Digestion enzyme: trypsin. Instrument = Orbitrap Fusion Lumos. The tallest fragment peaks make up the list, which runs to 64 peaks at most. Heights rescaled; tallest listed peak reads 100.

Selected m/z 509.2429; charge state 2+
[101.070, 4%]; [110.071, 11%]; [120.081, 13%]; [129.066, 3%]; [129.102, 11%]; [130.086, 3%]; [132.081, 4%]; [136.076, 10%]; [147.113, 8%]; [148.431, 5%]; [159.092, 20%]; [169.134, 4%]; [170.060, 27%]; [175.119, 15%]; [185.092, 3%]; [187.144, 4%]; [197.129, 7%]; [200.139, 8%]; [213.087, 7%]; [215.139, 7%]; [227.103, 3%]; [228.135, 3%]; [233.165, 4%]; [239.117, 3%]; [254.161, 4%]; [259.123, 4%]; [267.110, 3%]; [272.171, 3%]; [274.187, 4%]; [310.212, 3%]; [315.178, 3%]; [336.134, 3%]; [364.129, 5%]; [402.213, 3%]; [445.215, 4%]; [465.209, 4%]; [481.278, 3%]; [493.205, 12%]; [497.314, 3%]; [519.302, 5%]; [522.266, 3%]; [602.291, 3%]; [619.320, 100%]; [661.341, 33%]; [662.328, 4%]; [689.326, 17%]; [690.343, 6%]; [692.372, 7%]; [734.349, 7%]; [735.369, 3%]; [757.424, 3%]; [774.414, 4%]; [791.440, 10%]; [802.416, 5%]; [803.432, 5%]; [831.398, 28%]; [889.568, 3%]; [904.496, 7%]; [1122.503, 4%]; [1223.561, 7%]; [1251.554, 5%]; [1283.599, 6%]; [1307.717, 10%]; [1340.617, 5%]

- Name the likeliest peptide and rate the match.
  1) WPDPAFER, 99%

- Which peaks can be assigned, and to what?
  120.081 = F immonium | 159.092 = W immonium | 175.119 = y1 | 522.266 = y4 | 602.291 = y5-NH3 | 619.320 = y5 | 734.349 = y6 | 831.398 = y7

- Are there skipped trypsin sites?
  Missed sites: 0.

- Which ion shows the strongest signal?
  Ion y5 is the peak at m/z 619.320: the last 5 residues (PAFER), charge 1+.

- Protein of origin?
  Testicular haploid expressed gene protein (g.28744, A0A1B6FJA8, Cuerna arida), residues 34 to 41; number of other genes with the same peptide: 1.